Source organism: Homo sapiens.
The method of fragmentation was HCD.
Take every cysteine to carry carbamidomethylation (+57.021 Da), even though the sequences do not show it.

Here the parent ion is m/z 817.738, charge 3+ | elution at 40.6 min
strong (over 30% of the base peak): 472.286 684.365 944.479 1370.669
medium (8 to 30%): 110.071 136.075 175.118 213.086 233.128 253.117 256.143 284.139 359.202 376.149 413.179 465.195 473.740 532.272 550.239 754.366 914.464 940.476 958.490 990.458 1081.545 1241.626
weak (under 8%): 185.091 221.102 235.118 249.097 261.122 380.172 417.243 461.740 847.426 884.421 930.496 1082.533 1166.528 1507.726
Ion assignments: 110.071 (Imm-H), 136.075 (Imm-Y), 175.118 (y1), 185.091 (int(PS)), 213.086 (int(PD)), 233.128 (int(PY-CO)), 235.118 (int(HP)), 256.143 (int(PW-CO)), 261.122 (int(PY)), 284.139 (int(PW)), 359.202 (y3), 376.149 (int(YPD)), 413.179 (int(PWE)), 472.286 (y4), 532.272 (y9-H2O(2+)), 550.239 (int(PWEH)), 684.365 (y6), 754.366 (b12(2+)), 847.426 (y7), 884.421 (b14(2+)), 940.476 (b8-H2O), 944.479 (y8), 958.490 (b8), 990.458 (b16(2+)), 1081.545 (y9), 1241.626 (b10), 1370.669 (b11), 1507.726 (b12)
Match: [Carbamyl]-NRKVTNTTPWEHPYPDLPSR
How sure: probable
Chemical formula: C108H163N33O33 | Monoisotopic mass: 2450.2091 Da | Bond coverage: 9 of 19 | Measured neutral mass: 2450.192 Da | Residues whose order the peaks leave open: N1-T8, P9-W10, P15-D16, P18-S19